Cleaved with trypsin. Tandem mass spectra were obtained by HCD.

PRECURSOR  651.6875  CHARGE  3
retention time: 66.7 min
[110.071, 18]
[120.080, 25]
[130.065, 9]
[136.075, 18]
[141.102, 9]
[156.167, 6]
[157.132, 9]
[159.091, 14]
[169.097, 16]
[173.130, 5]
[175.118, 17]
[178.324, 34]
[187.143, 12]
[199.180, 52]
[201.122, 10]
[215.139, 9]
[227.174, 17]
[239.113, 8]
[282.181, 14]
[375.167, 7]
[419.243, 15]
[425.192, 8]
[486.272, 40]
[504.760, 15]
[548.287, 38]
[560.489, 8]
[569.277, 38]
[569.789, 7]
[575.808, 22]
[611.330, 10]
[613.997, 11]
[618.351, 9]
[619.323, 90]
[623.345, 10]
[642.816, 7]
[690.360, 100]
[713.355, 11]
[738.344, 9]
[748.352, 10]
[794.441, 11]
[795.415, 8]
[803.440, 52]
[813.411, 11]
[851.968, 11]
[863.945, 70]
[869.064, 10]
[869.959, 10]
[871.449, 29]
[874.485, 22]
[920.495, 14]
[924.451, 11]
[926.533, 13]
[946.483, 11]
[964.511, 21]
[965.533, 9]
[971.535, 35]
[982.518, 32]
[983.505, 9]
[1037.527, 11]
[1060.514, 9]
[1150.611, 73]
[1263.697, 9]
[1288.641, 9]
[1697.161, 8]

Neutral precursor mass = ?
With 1.00728 as the proton mass, (m/z − 1.00728) × 3 = 1952.041 Da.

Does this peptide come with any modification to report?
No modification to report.

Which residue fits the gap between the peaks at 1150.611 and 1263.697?
The observed gap, 113.086, agrees with the residue mass of leucine or isoleucine (L/I), 113.084.

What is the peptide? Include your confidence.
LISTLHESTPALAAEMIR - very high

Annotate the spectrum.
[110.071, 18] imm H
[120.080, 25] ?
[130.065, 9] ?
[136.075, 18] ?
[141.102, 9] internal PA-CO
[156.167, 6] ?
[157.132, 9] ?
[159.091, 14] ?
[169.097, 16] internal PA
[173.130, 5] internal IS-CO
[175.118, 17] y1
[178.324, 34] ?
[187.143, 12] internal TL-CO
[199.180, 52] a2
[201.122, 10] internal IS
[215.139, 9] internal TL
[227.174, 17] b2
[239.113, 8] ?
[282.181, 14] internal PAL
[375.167, 7] ?
[419.243, 15] y3
[425.192, 8] ?
[486.272, 40] y9++
[504.760, 15] ?
[548.287, 38] y4
[560.489, 8] ?
[569.277, 38] ?
[569.789, 7] ?
[575.808, 22] b11++
[611.330, 10] ?
[613.997, 11] ?
[618.351, 9] ?
[619.323, 90] y5
[623.345, 10] b12-H2O++
[642.816, 7] ?
[690.360, 100] y6
[713.355, 11] y13++
[738.344, 9] ?
[748.352, 10] ?
[794.441, 11] b7
[795.415, 8] ?
[803.440, 52] y7
[813.411, 11] ?
[851.968, 11] ?
[863.945, 70] y16++
[869.064, 10] ?
[869.959, 10] ?
[871.449, 29] ?
[874.485, 22] y8
[920.495, 14] y17++
[924.451, 11] ?
[926.533, 13] ?
[946.483, 11] ?
[964.511, 21] b9-H2O
[965.533, 9] ?
[971.535, 35] y9
[982.518, 32] b9
[983.505, 9] ?
[1037.527, 11] ?
[1060.514, 9] ?
[1150.611, 73] b11
[1263.697, 9] b12
[1288.641, 9] y12
[1697.161, 8] ?